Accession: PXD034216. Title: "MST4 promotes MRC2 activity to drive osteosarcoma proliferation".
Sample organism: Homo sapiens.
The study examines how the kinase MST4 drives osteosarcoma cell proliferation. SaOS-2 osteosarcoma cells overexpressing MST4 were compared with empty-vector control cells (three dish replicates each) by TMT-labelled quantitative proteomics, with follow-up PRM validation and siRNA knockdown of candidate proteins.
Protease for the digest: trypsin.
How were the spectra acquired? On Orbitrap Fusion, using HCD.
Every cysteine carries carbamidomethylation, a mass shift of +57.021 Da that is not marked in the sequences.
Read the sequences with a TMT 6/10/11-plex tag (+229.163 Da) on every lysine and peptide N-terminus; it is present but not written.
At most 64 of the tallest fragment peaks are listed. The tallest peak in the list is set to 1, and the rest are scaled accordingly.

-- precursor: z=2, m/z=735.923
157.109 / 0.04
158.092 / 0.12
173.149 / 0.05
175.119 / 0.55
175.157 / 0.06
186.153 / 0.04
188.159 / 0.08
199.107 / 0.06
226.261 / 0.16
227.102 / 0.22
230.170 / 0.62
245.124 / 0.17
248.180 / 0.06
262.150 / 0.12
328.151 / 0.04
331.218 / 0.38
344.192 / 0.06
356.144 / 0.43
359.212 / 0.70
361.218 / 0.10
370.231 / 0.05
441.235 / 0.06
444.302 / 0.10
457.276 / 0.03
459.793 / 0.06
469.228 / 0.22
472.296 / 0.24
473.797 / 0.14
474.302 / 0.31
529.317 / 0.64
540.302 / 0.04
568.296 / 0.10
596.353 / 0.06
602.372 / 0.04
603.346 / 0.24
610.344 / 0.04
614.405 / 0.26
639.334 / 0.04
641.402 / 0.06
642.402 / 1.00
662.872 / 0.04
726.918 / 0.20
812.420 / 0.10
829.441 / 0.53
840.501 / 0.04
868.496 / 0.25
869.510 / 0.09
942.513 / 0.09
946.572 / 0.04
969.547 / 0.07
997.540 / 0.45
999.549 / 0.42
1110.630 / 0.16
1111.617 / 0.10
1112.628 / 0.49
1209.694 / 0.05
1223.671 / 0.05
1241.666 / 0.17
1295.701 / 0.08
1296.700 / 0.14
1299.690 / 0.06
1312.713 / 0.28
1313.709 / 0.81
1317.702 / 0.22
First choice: ELGLPEELVSR
Conf.: very strong
Mods: only the fixed ones
Formula: C62[13C]4H112N15[15N]O21
Matched intensity: 75%
Bond coverage: 9 of 10
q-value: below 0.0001
Source protein: GMP synthase [glutamine-hydrolyzing] (GMPS, P49915)
Observed mass: 1469.831 Da
Order not shown by the fragments: P5-E6
Labelled peaks:
157.109 / 0.04 "y1-H2O"
158.092 / 0.12 "y1-NH3"
173.149 / 0.05 "?"
175.119 / 0.55 "y1"
175.157 / 0.06 "?"
186.153 / 0.04 "?"
188.159 / 0.08 "?"
199.107 / 0.06 "internal PE-CO"
226.261 / 0.16 "?"
227.102 / 0.22 "internal PE"
230.170 / 0.62 "cleaved tag"
245.124 / 0.17 "y2-NH3"
248.180 / 0.06 "?"
262.150 / 0.12 "y2"
328.151 / 0.04 "?"
331.218 / 0.38 "a1"
344.192 / 0.06 "y3-NH3"
356.144 / 0.43 "internal PEE"
359.212 / 0.70 "b1"
361.218 / 0.10 "y3"
370.231 / 0.05 "?"
441.235 / 0.06 "?"
444.302 / 0.10 "a2"
457.276 / 0.03 "y4-NH3"
459.793 / 0.06 "?"
469.228 / 0.22 "internal LPEE"
472.296 / 0.24 "b2"
473.797 / 0.14 "?"
474.302 / 0.31 "y4"
529.317 / 0.64 "b3"
540.302 / 0.04 "?"
568.296 / 0.10 "internal PEELV"
596.353 / 0.06 "?"
602.372 / 0.04 "?"
603.346 / 0.24 "y5"
610.344 / 0.04 "?"
614.405 / 0.26 "a4"
639.334 / 0.04 "?"
641.402 / 0.06 "?"
642.402 / 1.00 "b4"
662.872 / 0.04 "?"
726.918 / 0.20 "prec-H2O²⁺"
812.420 / 0.10 "y7-NH3"
829.441 / 0.53 "y7"
840.501 / 0.04 "a6"
868.496 / 0.25 "b6"
869.510 / 0.09 "?"
942.513 / 0.09 "?"
946.572 / 0.04 "?"
969.547 / 0.07 "a7"
997.540 / 0.45 "b7"
999.549 / 0.42 "y9"
1110.630 / 0.16 "b8"
1111.617 / 0.10 "?"
1112.628 / 0.49 "y10"
1209.694 / 0.05 "b9"
1223.671 / 0.05 "?"
1241.666 / 0.17 "?"
1295.701 / 0.08 "?"
1296.700 / 0.14 "?"
1299.690 / 0.06 "?"
1312.713 / 0.28 "?"
1313.709 / 0.81 "?"
1317.702 / 0.22 "?"